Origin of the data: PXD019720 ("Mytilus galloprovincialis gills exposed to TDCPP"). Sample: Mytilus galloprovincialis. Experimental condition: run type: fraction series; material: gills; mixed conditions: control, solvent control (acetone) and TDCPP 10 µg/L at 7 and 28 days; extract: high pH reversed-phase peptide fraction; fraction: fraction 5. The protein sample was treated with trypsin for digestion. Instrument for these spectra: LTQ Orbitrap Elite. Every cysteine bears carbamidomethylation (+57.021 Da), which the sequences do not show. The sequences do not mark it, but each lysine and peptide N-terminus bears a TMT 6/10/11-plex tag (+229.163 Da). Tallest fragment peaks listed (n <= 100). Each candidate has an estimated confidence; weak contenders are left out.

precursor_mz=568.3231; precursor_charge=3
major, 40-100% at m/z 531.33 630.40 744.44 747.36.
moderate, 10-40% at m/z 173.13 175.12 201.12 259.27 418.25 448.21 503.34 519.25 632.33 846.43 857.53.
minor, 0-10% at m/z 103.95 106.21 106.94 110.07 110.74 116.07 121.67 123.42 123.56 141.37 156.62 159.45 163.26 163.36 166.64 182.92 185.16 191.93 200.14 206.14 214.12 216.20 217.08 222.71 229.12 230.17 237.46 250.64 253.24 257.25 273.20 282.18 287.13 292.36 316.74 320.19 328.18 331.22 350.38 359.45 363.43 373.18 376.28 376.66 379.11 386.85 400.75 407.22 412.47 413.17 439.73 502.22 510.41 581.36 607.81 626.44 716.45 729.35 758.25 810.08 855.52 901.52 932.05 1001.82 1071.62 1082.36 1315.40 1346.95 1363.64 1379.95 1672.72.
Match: TSIVNLVDLAGSER (prob. 99%)
Modifications: only the fixed ones
Elemental formula: C70[13C]4H128N19[15N]O25
Calculated monoisotopic mass: 1701.9464 Da
Explained intensity: 76%
Observed mass: 1701.947 Da
Residues the ladder does not order: G11-E13
Matched peaks: 173.13 [internal SI-CO], 175.12 [y1], 201.12 [internal SI], 214.12 [internal VN], 217.08 [internal SE], 229.12 [internal DL], 230.17 [cleaved tag], 287.13 [y2-NH3], 328.18 [internal LVD], 331.22 [b1], 373.18 [y3-H2O], 418.25 [b2], 448.21 [y4], 502.22 [y5-NH3], 503.34 [a3], 519.25 [y5], 531.33 [b3], 630.40 [b4], 632.33 [y6], 716.45 [a5], 729.35 [y7-H2O], 744.44 [b5], 747.36 [y7], 846.43 [y8], 857.53 [b6], 1071.62 [b8]